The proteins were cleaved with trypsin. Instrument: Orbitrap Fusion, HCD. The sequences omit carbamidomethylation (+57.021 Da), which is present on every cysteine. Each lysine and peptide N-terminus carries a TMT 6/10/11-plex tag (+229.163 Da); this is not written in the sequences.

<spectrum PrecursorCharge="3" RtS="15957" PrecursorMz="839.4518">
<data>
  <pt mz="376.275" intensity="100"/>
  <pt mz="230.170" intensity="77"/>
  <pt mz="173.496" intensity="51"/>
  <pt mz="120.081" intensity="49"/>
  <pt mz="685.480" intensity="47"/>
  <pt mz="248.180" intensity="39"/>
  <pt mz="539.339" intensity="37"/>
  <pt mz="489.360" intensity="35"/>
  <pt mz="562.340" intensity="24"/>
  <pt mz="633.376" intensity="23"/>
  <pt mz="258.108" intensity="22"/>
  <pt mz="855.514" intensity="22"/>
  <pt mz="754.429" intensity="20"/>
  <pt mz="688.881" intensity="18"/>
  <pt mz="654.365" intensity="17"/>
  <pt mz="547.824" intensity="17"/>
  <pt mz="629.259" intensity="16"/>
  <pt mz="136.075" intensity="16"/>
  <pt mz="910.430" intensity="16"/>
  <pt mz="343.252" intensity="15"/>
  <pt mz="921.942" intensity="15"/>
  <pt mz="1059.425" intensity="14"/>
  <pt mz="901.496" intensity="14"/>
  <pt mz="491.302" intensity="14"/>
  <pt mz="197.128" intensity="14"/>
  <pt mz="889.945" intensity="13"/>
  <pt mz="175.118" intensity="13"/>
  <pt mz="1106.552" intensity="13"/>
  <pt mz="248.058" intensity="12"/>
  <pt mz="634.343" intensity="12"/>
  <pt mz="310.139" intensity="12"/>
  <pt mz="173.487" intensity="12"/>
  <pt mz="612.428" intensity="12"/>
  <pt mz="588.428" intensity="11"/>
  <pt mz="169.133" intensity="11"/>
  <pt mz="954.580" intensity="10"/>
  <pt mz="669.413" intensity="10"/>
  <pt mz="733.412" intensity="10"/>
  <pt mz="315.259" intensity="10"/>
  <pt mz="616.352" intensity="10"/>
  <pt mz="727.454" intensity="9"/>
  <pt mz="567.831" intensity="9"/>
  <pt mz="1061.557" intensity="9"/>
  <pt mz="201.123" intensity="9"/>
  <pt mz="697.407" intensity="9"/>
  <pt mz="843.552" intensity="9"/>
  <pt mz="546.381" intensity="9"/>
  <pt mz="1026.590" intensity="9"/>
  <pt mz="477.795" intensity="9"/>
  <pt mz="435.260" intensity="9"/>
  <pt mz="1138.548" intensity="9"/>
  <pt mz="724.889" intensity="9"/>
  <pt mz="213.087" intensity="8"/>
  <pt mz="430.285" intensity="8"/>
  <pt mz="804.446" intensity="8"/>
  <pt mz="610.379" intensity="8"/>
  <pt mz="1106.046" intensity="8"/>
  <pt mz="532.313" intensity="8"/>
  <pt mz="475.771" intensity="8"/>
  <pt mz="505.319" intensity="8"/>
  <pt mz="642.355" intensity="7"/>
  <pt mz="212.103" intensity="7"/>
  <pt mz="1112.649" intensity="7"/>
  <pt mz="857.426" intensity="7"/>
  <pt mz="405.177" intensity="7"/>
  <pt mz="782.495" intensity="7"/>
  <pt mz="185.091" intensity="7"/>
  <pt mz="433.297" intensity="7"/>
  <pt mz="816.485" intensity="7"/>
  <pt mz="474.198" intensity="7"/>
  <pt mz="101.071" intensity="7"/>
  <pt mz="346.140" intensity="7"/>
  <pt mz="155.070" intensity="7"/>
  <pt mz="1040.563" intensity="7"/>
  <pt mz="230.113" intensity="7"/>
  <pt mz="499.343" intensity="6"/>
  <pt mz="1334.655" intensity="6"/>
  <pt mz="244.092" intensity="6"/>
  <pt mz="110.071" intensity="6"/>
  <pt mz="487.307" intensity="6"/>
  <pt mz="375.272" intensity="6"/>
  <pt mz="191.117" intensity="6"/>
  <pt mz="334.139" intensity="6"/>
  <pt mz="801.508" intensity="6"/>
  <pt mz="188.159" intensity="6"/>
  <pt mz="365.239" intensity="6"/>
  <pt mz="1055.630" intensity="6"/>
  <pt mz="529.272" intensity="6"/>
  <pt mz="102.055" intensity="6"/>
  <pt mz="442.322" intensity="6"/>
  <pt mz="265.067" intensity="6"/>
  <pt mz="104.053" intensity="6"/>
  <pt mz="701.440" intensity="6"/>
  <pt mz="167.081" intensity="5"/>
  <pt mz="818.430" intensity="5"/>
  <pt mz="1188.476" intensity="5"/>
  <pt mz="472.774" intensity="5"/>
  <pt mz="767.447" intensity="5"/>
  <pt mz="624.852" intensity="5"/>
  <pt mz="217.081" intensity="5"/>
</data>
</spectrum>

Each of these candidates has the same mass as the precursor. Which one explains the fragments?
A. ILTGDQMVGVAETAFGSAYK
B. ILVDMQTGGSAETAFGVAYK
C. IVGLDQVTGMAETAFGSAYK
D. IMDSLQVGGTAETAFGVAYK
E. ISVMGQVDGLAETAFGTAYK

Option C: IVGLDQVTGMAETAFGSAYK. Count the b and y ions that match: 7 for A, 4 for B, 15 for C, 4 for D and 5 for E.

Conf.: 99%
Interpreted peaks: 376.275 y1; 539.339 y2; 610.379 y3; 697.407 y4; 754.429 y5; 901.496 y6; 343.252 b1; 442.322 b2; 499.343 b3; 612.428 b4; 727.454 b5; 855.514 b6; 954.580 b7; 1055.630 b8; 1112.649 b9; 315.259 a1; 101.071 imm. Q; 102.055 imm. E; 104.053 imm. M; 120.081 imm. F; 136.075 imm. Y; 230.170 intact tag